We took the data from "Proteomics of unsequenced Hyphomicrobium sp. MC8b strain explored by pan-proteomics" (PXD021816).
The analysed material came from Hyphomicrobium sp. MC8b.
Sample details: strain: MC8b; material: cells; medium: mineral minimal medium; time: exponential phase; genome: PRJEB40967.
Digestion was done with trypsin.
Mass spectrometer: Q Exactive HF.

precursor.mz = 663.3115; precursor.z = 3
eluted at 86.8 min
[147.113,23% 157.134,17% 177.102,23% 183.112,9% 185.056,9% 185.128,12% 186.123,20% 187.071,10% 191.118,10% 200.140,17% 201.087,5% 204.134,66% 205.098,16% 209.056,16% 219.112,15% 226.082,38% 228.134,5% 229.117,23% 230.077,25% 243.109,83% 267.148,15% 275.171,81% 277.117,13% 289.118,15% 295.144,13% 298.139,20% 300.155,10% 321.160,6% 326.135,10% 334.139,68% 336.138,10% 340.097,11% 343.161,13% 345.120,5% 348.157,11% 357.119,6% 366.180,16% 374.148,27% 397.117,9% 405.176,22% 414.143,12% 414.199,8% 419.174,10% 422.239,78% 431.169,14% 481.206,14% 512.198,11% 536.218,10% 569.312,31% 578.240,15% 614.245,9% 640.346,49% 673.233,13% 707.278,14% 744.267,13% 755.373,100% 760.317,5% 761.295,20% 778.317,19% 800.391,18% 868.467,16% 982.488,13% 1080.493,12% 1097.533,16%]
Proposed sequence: NQMGFEALDNIDAFFAGK 99%
Chemical formula: C89H130N22O28S; Share of listed intensity explained: 85%; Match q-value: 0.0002; From protein: Lactate dehydrogenase (SAMN04488557_2639, A0A1I7NLZ1); Protein positions: 298-315; Residues whose order the peaks leave open: N1-Q2
Peak assignments:
[147.113,23%[y1] 157.134,17%[internal-AL-CO] 177.102,23%[internal-GF-CO] 183.112,9%[unknown] 185.056,9%[unknown] 185.128,12%[internal-AL] 186.123,20%[y2-H2O] 187.071,10%[internal-DA] 191.118,10%[internal-AF-CO] 200.140,17%[internal-NI-CO] 201.087,5%[internal-EA] 204.134,66%[y2] 205.098,16%[internal-GF] 209.056,16%[unknown] 219.112,15%[internal-AF] 226.082,38%[b2-NH3] 228.134,5%[internal-NI] 229.117,23%[internal-LD] 230.077,25%[internal-DN] 243.109,83%[b2] 267.148,15%[internal-FF-CO] 275.171,81%[y3] 277.117,13%[internal-FE] 289.118,15%[unknown] 295.144,13%[internal-FF] 298.139,20%[unknown] 300.155,10%[internal-ALD] 321.160,6%[unknown] 326.135,10%[unknown] 334.139,68%[internal-GFE] 336.138,10%[internal-MGF] 340.097,11%[unknown] 343.161,13%[internal-LDN] 345.120,5%[unknown] 348.157,11%[internal-FEA] 357.119,6%[b3-NH3] 366.180,16%[internal-AFF] 374.148,27%[b3] 397.117,9%[unknown] 405.176,22%[internal-GFEA] 414.143,12%[b4-NH3] 414.199,8%[internal-ALDN] 419.174,10%[unknown] 422.239,78%[y4] 431.169,14%[b4] 481.206,14%[internal-DAFF] 512.198,11%[unknown] 536.218,10%[unknown] 569.312,31%[y5] 578.240,15%[b5] 614.245,9%[unknown] 640.346,49%[y6] 673.233,13%[unknown] 707.278,14%[b6] 744.267,13%[unknown] 755.373,100%[y7] 760.317,5%[b7-H2O] 761.295,20%[b7-NH3] 778.317,19%[b7] 800.391,18%[unknown] 868.467,16%[y8] 982.488,13%[y9] 1080.493,12%[y10-NH3] 1097.533,16%[y10]]